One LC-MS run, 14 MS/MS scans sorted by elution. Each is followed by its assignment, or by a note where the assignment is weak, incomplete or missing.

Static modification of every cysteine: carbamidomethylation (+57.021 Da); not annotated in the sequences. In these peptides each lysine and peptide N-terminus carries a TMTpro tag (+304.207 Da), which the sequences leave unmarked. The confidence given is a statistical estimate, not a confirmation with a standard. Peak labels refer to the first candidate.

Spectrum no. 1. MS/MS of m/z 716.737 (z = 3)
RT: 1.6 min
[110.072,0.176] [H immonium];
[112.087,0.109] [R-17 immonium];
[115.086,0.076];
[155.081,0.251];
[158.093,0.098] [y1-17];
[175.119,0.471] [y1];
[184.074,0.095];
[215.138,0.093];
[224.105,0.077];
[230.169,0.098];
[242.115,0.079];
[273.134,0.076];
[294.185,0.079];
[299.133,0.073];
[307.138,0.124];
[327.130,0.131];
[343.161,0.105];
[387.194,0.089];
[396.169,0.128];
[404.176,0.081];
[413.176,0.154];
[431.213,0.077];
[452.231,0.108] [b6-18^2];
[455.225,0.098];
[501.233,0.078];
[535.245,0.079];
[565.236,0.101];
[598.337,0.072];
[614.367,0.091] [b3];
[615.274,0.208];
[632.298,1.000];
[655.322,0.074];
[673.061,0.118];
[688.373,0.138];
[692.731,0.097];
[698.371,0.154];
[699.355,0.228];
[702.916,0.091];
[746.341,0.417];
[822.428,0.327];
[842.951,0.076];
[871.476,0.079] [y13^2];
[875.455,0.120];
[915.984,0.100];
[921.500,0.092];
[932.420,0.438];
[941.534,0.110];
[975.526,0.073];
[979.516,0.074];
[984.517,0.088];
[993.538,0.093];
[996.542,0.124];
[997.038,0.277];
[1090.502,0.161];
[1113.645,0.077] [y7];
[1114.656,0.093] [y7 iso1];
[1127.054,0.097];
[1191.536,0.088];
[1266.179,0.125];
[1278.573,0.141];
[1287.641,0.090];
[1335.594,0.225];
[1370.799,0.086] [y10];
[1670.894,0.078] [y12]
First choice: TAHYGSLPQKSHGR isolated at M+1 (medium)

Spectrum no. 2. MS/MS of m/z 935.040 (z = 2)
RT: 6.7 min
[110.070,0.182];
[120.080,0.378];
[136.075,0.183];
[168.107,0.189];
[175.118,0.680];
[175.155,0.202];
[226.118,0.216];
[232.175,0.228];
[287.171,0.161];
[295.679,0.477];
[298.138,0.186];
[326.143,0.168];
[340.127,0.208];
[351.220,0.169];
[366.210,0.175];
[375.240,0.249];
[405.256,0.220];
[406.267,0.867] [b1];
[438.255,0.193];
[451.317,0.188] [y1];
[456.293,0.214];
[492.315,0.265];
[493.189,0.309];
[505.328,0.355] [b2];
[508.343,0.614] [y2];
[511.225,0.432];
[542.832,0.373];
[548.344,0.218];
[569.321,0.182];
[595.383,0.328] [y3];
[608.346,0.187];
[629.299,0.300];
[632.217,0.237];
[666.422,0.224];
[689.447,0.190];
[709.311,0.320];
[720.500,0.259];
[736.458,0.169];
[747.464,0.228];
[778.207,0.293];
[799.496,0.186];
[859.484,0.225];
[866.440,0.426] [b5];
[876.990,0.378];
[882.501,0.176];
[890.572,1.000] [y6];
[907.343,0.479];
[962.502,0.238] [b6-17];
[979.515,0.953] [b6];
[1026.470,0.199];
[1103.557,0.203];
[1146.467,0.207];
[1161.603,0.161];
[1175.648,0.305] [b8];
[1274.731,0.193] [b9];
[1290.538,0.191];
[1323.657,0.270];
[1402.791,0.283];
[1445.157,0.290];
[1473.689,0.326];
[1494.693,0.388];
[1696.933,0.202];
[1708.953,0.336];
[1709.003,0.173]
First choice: TVSCNIPVVSGK (high)
Molecular formula: C69[13C]14H143N17[15N]4O24S
Protein's organism: Homo sapiens

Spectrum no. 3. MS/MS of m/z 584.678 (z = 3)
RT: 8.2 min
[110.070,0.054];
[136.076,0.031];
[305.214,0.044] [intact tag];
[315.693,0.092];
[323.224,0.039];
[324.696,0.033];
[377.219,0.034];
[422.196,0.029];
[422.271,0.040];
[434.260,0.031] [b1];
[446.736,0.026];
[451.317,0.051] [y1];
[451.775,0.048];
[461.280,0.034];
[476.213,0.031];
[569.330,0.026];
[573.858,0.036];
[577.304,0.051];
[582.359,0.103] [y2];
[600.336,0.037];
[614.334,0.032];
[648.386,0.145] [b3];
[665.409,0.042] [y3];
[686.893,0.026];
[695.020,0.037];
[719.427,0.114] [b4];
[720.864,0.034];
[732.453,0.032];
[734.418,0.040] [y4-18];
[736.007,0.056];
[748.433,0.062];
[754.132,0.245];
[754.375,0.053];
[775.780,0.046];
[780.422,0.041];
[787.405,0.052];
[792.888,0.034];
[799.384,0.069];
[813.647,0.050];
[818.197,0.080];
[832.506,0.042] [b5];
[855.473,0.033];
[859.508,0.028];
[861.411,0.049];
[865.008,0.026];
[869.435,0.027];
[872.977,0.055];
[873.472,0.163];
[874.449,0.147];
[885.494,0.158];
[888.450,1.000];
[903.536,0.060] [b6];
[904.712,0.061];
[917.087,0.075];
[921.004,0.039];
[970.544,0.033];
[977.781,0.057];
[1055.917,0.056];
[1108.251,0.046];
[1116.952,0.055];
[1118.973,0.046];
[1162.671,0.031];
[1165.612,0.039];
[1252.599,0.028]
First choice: EITALAPST(-18.01)MK (very low) / EITALAPS(-18.01)TMK (very low)

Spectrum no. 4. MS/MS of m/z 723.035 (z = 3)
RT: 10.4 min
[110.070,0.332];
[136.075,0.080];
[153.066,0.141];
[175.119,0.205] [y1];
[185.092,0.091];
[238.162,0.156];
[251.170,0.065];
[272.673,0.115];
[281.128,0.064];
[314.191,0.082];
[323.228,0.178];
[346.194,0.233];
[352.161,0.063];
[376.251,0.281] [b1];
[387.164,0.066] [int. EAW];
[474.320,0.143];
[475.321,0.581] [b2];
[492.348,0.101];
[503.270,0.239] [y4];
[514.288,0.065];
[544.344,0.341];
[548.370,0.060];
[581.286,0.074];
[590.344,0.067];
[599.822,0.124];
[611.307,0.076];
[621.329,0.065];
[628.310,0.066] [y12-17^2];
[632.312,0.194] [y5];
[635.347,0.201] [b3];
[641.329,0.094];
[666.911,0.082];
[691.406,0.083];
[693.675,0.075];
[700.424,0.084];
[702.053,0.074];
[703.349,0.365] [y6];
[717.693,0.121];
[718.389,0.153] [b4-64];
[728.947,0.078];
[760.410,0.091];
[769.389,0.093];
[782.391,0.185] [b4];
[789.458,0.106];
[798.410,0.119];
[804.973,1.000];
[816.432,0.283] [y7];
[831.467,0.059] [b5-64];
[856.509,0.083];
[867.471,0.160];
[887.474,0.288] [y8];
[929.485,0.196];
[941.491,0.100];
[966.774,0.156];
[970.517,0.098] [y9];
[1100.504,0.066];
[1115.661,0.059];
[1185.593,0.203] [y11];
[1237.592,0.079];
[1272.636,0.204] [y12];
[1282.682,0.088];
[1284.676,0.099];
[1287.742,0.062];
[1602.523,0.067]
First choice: AVCM(+15.99)LSNTT(-18.01)AIAEAWAR (medium) / AVCM(+15.99)LSNT(-18.01)TAIAEAWAR (very low)

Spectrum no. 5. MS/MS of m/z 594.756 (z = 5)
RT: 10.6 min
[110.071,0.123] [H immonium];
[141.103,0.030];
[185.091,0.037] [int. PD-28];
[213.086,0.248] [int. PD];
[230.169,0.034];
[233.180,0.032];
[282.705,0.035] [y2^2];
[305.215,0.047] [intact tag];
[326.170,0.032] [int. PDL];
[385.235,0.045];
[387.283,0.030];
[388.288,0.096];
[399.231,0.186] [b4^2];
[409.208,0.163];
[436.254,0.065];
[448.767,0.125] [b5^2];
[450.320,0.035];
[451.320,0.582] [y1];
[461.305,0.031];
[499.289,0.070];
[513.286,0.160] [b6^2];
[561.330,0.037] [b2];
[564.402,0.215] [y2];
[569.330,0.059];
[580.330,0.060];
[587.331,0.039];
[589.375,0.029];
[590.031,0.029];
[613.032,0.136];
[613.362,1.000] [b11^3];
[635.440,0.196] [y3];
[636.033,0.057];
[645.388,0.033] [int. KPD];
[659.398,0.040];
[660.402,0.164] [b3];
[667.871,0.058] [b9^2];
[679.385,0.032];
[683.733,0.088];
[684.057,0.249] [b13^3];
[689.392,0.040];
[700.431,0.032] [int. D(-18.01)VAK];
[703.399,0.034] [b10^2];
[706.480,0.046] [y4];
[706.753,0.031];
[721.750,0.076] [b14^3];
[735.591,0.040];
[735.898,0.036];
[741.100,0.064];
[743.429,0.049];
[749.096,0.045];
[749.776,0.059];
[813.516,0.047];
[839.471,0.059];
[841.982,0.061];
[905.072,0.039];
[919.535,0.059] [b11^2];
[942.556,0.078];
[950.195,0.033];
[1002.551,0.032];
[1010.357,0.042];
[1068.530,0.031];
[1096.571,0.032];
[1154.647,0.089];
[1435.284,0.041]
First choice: QQVHVELD(-18.01)VAKPDLTAALK (medium)

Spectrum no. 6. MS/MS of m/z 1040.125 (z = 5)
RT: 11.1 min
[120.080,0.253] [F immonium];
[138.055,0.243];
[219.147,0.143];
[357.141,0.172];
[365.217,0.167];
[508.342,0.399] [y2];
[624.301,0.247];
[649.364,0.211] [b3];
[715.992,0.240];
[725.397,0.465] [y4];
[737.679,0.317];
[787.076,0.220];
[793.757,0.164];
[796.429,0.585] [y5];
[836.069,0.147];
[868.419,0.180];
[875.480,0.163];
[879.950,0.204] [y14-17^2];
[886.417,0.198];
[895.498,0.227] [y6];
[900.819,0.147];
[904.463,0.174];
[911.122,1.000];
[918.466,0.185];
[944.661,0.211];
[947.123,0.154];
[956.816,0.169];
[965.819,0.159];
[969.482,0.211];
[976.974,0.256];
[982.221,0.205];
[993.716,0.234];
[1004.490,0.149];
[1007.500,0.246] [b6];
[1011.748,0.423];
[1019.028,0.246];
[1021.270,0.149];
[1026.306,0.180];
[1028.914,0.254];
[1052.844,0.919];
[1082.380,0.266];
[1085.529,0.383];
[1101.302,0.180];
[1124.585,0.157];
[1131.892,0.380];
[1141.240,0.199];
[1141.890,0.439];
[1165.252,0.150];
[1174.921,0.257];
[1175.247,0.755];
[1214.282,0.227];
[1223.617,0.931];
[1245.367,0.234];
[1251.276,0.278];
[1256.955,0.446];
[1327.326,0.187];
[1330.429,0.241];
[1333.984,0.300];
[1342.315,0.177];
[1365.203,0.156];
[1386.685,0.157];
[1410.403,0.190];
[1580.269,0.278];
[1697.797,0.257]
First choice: CLATPCHTSGHICYFVSKPGGSEPPAVFTGDTLFVAGCGK isolated at M+1 (low)

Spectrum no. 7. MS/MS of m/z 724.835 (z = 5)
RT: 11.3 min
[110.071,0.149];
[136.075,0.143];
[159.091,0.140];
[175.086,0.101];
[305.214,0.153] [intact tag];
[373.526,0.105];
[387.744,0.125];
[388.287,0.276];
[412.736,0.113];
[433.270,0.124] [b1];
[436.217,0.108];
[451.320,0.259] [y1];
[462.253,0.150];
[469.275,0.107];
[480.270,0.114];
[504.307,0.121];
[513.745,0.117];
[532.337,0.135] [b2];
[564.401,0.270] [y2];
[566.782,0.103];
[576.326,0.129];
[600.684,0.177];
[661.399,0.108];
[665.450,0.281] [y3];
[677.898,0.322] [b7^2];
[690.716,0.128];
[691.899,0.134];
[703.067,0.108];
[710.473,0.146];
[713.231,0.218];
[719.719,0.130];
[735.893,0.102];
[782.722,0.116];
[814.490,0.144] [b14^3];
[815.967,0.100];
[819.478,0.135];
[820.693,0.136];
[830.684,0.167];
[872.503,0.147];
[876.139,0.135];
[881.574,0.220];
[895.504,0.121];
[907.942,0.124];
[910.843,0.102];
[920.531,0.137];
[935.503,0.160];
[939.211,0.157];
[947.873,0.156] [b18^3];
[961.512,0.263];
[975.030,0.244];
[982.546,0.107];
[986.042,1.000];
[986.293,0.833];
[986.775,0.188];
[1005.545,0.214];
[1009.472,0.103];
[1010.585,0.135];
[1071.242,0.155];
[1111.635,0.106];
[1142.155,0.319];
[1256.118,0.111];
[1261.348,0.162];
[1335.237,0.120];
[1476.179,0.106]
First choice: QVASMTKPTTIIEKN(+0.98)GDILTLK isolated at M+1 (medium)

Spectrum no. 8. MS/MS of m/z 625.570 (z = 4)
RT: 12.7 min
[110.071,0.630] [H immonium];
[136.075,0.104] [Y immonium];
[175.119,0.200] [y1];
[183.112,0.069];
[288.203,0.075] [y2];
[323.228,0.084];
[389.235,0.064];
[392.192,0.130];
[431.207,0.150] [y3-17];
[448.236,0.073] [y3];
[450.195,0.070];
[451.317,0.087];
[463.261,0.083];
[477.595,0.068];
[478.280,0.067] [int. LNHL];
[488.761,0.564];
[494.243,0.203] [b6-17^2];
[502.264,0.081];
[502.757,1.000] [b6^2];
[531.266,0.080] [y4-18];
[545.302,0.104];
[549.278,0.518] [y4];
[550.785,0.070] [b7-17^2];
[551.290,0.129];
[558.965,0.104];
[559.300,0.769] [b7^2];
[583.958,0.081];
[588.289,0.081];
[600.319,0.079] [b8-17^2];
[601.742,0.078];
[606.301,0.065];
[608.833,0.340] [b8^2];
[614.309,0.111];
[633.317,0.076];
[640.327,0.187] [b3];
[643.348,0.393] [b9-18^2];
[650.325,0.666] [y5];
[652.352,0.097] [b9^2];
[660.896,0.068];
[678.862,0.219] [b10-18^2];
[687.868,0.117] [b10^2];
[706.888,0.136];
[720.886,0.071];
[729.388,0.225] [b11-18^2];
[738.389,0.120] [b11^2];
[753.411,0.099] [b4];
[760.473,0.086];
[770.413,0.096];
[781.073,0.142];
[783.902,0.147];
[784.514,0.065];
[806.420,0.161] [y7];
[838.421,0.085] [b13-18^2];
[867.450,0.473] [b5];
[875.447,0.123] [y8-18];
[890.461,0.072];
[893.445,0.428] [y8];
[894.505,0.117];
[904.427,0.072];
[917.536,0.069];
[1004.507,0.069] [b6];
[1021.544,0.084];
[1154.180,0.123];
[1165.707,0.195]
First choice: YGDLNHLVSATMSGVTTCLR (high)
Molecular formula: C100[13C]7H176N28[15N]2O34S2

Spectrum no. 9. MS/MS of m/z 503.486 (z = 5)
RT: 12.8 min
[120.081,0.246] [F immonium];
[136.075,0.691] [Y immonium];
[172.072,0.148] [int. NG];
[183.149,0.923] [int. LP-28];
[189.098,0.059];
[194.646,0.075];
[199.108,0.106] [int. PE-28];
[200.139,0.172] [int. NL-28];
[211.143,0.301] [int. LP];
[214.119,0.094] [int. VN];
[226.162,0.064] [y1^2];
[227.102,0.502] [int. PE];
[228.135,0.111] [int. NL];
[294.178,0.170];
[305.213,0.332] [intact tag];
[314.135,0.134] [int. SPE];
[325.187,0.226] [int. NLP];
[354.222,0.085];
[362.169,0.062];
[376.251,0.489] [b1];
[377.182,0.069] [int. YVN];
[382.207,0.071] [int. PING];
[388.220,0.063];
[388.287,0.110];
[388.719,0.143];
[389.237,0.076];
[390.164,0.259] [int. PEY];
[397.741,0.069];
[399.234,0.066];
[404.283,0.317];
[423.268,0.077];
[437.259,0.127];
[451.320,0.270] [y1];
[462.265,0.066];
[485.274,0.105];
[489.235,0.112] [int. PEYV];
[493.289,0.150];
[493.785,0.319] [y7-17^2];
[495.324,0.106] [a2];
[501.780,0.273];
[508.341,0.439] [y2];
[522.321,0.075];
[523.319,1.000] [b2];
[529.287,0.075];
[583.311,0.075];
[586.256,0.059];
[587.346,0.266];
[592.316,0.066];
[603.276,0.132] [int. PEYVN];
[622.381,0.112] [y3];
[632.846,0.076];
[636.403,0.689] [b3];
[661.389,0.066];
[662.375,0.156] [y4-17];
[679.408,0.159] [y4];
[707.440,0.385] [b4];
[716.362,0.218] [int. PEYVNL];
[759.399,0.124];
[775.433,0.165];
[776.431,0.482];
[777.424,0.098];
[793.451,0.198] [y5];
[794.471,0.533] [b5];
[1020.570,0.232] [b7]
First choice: AFLASPEYVNLPINGNGK isolated at M+1 (high)
Molecular formula: C103[13C]14H184N24[15N]4O32
Protein's organism: Homo sapiens

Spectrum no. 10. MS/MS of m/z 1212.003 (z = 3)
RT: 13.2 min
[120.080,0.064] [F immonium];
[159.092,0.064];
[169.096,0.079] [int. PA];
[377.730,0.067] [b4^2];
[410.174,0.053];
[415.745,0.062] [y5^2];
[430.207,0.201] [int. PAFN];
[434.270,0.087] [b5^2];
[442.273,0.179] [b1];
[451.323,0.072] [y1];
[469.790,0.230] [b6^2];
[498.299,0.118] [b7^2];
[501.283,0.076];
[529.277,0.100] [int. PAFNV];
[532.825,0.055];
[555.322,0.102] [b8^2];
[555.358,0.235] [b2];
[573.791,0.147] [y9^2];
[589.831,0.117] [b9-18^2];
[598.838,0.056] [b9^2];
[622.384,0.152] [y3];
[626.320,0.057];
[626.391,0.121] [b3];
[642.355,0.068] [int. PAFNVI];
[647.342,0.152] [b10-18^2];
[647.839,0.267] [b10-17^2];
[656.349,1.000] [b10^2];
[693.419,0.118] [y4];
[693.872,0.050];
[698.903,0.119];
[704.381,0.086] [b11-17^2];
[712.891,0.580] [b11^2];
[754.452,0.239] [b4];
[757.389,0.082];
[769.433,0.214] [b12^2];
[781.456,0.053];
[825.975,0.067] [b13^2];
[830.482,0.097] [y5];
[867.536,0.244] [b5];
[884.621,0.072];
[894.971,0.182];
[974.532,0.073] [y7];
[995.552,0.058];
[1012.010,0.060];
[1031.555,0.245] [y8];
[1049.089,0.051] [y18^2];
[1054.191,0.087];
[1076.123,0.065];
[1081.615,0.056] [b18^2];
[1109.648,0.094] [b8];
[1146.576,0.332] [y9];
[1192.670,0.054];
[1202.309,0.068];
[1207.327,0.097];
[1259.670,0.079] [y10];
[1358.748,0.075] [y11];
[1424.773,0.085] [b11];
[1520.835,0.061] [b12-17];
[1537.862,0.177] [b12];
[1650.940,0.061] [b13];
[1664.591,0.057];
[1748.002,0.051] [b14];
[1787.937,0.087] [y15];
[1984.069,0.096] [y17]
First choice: HIAQLAGNSDLILPVPAFNVIN(+0.98)GGSHAGNK (high)
Molecular formula: C150[13C]14H263N41[15N]4O47
Protein's organism: Homo sapiens

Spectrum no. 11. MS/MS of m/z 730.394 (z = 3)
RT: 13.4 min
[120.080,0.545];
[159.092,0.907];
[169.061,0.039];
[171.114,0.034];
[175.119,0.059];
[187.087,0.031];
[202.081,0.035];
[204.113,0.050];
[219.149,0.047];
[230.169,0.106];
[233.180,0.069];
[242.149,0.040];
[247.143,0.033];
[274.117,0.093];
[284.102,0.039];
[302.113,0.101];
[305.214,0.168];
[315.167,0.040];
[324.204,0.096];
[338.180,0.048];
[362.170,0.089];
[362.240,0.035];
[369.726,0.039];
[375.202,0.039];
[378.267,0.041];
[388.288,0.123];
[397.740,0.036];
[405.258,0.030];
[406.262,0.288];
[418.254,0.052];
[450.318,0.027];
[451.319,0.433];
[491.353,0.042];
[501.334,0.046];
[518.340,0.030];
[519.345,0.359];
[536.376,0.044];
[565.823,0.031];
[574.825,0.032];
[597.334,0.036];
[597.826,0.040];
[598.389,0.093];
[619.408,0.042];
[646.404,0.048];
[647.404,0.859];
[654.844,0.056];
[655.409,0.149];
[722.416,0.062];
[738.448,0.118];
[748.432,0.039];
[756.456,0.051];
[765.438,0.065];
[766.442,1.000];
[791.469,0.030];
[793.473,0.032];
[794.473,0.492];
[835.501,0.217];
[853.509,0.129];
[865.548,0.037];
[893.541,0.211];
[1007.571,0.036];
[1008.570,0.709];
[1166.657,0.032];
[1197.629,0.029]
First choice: unassigned

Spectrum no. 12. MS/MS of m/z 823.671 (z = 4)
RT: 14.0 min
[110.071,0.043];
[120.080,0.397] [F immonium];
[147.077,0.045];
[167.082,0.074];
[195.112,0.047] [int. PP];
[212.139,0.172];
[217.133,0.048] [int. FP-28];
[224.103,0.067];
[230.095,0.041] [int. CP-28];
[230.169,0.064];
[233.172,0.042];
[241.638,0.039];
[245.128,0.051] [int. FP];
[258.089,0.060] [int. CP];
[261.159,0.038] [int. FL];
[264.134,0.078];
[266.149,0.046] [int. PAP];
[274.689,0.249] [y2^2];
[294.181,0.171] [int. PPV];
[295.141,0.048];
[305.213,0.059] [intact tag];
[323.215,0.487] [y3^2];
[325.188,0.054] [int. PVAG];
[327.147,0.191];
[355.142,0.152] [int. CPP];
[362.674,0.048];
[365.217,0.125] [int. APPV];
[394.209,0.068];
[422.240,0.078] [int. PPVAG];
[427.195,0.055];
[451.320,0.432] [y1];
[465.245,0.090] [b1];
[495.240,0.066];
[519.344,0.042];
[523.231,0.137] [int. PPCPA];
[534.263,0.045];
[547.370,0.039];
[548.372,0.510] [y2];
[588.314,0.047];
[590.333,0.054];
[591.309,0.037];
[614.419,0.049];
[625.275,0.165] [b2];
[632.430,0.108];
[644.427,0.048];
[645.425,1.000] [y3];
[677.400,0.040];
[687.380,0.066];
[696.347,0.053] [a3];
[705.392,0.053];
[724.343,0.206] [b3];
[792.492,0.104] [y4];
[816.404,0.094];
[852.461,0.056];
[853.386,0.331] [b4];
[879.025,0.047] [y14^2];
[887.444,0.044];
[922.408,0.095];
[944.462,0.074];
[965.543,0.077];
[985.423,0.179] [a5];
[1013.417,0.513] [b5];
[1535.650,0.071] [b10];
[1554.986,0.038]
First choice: CCVECPPCPAPPVAGPSVFLFPPK (fairly high)
Molecular formula: C137[13C]14H233N31[15N]4O38S4
Protein's organism: Homo sapiens

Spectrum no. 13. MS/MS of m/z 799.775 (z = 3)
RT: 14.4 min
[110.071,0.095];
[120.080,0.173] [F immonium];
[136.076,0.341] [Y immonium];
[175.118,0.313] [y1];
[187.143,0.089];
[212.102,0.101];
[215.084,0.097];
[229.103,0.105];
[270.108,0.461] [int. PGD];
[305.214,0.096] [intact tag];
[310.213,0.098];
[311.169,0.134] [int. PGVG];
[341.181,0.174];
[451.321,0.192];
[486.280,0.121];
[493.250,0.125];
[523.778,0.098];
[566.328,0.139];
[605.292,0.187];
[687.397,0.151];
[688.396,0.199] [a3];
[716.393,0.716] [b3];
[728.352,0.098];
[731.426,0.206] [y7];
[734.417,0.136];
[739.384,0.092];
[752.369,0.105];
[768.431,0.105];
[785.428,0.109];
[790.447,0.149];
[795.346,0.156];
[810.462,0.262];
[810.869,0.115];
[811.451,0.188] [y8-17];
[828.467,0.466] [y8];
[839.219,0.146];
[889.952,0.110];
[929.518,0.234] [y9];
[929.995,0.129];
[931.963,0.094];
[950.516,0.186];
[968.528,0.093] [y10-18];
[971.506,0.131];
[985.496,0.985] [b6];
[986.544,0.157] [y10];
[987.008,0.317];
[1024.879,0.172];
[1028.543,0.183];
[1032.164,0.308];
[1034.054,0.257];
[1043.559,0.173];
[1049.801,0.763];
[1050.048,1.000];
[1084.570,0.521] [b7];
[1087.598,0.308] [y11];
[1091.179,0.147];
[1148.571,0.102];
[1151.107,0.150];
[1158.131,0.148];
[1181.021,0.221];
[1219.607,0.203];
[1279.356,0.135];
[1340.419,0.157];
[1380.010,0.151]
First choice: TFYPGDVILTGTPPGVGVFR (fairly high)
Molecular formula: C107[13C]7H174N24[15N]2O30

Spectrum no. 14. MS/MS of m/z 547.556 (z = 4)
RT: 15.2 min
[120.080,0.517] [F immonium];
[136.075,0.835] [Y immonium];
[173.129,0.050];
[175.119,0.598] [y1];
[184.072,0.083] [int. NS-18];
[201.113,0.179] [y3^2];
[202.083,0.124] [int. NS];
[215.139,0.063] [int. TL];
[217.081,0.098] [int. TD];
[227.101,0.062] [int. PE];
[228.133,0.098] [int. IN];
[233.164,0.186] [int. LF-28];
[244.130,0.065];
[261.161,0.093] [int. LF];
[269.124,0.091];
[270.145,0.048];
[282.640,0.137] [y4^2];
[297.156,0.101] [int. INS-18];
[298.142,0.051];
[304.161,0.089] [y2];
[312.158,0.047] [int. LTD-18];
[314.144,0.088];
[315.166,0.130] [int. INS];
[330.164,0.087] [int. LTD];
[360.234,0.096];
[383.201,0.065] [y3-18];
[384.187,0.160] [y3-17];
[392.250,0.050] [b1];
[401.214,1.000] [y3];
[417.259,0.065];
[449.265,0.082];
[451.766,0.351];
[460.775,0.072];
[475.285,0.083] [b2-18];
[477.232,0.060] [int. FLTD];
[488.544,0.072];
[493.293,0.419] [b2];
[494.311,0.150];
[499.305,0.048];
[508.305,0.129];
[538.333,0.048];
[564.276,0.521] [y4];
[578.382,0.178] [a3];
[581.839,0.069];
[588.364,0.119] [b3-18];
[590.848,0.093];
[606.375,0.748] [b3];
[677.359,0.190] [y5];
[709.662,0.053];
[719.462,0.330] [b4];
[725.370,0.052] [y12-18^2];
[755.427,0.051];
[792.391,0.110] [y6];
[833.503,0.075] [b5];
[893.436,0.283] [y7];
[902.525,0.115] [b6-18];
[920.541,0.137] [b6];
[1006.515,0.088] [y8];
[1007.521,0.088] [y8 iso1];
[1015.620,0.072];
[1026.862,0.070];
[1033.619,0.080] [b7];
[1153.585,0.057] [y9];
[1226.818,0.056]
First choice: STLINSLFLTDLYPER isolated at M+1 (high)
Molecular formula: C94[13C]7H161N21[15N]2O30
Protein's organism: Homo sapiens

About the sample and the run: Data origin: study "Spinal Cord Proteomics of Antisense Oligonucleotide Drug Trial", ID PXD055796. Organism of origin: Homo sapiens. The sample: run type: fraction series; material: spinal cord tissue; extract: high-pH reversed-phase peptide fraction; fraction: 23. The peptides result from digestion with trypsin. Note that the data were acquired on Orbitrap Astral with HCD fragmentation.